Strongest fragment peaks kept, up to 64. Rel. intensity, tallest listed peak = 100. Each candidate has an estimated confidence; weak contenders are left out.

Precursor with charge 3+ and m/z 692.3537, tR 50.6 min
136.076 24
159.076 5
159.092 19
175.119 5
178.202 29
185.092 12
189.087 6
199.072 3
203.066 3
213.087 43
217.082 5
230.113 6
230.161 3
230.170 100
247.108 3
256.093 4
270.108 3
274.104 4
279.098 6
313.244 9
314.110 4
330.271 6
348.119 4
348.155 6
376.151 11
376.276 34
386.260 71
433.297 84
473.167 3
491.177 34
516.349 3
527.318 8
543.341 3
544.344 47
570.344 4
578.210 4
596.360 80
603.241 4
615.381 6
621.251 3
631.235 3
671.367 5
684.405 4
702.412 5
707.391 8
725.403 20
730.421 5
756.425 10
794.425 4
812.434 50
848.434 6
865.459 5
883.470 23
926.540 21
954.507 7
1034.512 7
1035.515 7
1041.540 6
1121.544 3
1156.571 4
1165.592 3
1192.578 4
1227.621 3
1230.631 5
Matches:
* WK[TMT6plex]PDYDSAASEYGK[TMT6plex]: 99%
Modifications: a TMT 6/10/11-plex tag on K2 and a TMT 6/10/11-plex tag on K14
Formula: C89[13C]8H141N19[15N]2O29
Monoisotopic mass: 2074.0413 Da
Mass error: -1.0 ppm
Matched intensity: 76%
Backbone bonds with an ion: 11 of 13
Source protein: Gamma-soluble NSF attachment protein (Napg, Q9CWZ7)
Location: 27-40
Stretches of unproven order: W1-K2, P3-D4
Fragment annotation: {"y1": 376.276, "y2": 433.297, "y3": 596.360, "y4": 725.403, "y5": 812.434, "y6": 883.470, "y7": 954.507, "y8": 1041.540, "y9": 1156.571, "b2": 544.344, "b4": 756.425, "b6": 1034.512, "b7": 1121.544, "b8": 1192.578, "y4-H2O": 707.391, "y5-H2O": 794.425, "y6-H2O": 865.459, "b2-NH3": 527.318, "a2": 516.349, "int. SA": 159.076, "int. PD-CO": 185.092, "int. SE-CO": 189.087, "int. SE-H2O": 199.072, "int. DS": 203.066, "int. PD": 213.087, "int. SE": 217.082, "int. SAA": 230.113, "int. DSA-H2O": 256.093, "int. DSA": 274.104, "int. DY": 279.098, "int. PDY": 376.151, "int. PDYD": 491.177, "int. K[TMT6plex]PD": 570.344, "int. PDYDS": 578.210, "imm Y": 136.076, "imm W": 159.092, "intact tag": 230.170, "b6 isotope": 1035.515}

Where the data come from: The sample was sourced from Mus musculus. Recorded for this sample: run type: fraction series; material: liver; genotype: Hlcs floxed; time: 24 h fasted; tmt mix: eGFP-injected control and iCre-injected Hlcs liver knockout; fraction: 13. Proteolytic enzyme: trypsin. Fragmentation: HCD; instrument: Orbitrap Fusion Lumos.